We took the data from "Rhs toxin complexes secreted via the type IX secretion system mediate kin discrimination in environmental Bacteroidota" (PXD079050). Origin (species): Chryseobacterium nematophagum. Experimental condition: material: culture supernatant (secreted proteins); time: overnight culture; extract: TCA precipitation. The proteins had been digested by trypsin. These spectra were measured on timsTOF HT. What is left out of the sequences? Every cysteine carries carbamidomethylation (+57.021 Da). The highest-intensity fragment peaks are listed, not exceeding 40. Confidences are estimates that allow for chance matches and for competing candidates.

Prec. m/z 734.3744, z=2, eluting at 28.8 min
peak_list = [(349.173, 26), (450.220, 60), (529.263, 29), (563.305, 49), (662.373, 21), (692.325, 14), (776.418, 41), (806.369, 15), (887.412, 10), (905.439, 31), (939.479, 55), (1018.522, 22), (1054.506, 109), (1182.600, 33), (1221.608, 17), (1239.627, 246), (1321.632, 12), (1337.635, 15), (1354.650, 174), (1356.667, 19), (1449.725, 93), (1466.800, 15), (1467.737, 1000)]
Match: IDGKDYNVLTSDK
Assignment confidence: 0.99
Theoretical neutral mass: 1466.7253 Da
Precursor error: +6.1 ppm
Matched intensity: 93%
Backbone bonds with an ion: 11 of 12
Order not shown by the fragments: S11-D12
Explained peaks: precursor = 1467.74; y11 = 1239.63; y12 = 1354.65; y9 = 1054.51; y4 = 450.22; y8 = 939.48; y5 = 563.31; y7 = 776.42; y10 = 1182.60; b8 = 905.44; b5 = 529.26; y3 = 349.17; b9 = 1018.52; y6 = 662.37; y11-H2O = 1221.61; y12-NH3 = 1337.64; b7 = 806.37; b6 = 692.33; b12 = 1321.63